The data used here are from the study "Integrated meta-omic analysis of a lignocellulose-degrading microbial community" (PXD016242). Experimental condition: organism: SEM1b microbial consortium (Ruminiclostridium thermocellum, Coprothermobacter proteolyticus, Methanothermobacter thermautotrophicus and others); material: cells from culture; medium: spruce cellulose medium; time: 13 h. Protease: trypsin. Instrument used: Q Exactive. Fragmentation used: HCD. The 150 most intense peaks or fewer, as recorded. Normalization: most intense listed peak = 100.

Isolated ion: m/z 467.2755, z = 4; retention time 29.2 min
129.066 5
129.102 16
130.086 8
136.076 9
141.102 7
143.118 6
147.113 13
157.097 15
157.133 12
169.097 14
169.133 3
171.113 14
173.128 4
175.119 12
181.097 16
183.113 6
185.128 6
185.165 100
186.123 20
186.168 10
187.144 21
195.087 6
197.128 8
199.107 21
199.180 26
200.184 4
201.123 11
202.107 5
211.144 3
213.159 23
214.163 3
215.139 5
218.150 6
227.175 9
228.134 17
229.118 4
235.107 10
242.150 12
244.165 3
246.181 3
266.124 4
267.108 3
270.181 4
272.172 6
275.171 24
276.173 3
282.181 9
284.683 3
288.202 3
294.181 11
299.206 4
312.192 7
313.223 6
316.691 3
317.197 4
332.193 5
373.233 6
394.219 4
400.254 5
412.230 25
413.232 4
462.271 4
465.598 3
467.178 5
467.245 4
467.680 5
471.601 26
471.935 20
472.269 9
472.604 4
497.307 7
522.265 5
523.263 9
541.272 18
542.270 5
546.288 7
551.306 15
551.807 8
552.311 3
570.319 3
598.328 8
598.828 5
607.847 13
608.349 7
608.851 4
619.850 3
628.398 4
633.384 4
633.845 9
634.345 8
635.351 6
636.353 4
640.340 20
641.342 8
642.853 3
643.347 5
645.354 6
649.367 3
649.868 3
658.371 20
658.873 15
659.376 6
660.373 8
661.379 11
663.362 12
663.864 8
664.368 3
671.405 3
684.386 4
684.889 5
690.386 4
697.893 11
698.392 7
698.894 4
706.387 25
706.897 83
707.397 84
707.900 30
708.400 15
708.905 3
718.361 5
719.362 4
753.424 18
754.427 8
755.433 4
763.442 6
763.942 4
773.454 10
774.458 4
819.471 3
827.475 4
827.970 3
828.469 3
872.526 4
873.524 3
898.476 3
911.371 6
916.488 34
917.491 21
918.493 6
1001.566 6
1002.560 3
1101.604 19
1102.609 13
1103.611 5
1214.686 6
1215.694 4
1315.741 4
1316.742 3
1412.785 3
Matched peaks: 147.113 y1 +K, 218.150 y2 +A, 275.171 y3 +G, 412.230 y4 +H, 541.272 y5 +E, 181.097 y5³⁺, 640.340 y6 +V, 753.424 y7 +L, 916.488 y8 +Y, 1101.604 y9 +K[Carbamidomethyl], 551.306 y9²⁺, 1214.686 y10 +I, 607.847 y10²⁺, 1315.741 y11 +T, 658.371 y11²⁺, 1412.785 y12 +P, 706.897 y12²⁺, 471.601 y12³⁺, 763.442 y13²⁺ +L, 827.475 y15²⁺ +GA, 213.159 b2 +IV, 270.181 b3 +G, 129.102 y1-H2O, 130.086 y1-NH3, 201.123 y2-NH3, 394.219 y4-H2O, 523.263 y5-H2O, 898.476 y8-H2O, 649.367 y11-H2O²⁺, 697.893 y12-H2O²⁺, 185.165 a2, 129.066 internal GA, 157.097 internal VG, 157.133 internal AL-CO, 171.113 internal PT-CO, 185.128 internal AL, 187.144 internal TI-CO, 195.087 internal HG, 197.128 internal TI-H2O, 199.107 internal PT, 211.144 internal LP, 215.139 internal TI, 228.134 internal VGA, 229.118 internal VE, 242.150 internal GAL, 266.124 internal HGA, 267.108 internal EH, 282.181 internal ALP, 294.181 internal LPT-H2O, 299.206 internal IK[Carbamidomethyl], 312.192 internal LPT, 400.254 internal TIK[Carbamidomethyl], 462.271 internal IK[Carbamidomethyl]Y, 497.307 internal PTIK[Carbamidomethyl], 660.373 internal PTIK[Carbamidomethyl]Y, 773.454 internal PTIK[Carbamidomethyl]YL, 136.076 Y immonium, 186.168 a2+i, 214.163 b2+i, 276.173 y3+i, 413.232 y4+i, 471.935 y12³⁺+i, 472.269 y12³⁺+2i, 472.604 y12³⁺+3i, 551.807 y9²⁺+i, 552.311 y9²⁺+2i, 608.349 y10²⁺+i, 608.851 y10²⁺+2i, 641.342 y6+i, 649.868 y11-H2O²⁺+i, 658.873 y11²⁺+i, 659.376 y11²⁺+2i, 698.392 y12-H2O²⁺+i, 698.894 y12-H2O²⁺+2i, 707.397 y12²⁺+i, 707.900 y12²⁺+2i, 708.400 y12²⁺+3i, 754.427 y7+i, 755.433 y7+2i, 763.942 y13²⁺+i, 774.458 internal PTIK[Carbamidomethyl]YL+i, 827.970 y15²⁺+i, 828.469 y15²⁺+2i, 917.491 y8+i, 918.493 y8+2i, 1102.609 y9+i, 1103.611 y9+2i, 1215.694 y10+i, 1316.742 y11+i
Candidates, best first:
1. IVGALPTIK[Carbamidomethyl]YLVEHGAK: 0.90
Molecular formula: C87H144N22O23
Calculated mass: 1865.0775 Da
Intensity explained: 74%
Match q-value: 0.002
Order taken from the database: I1-V2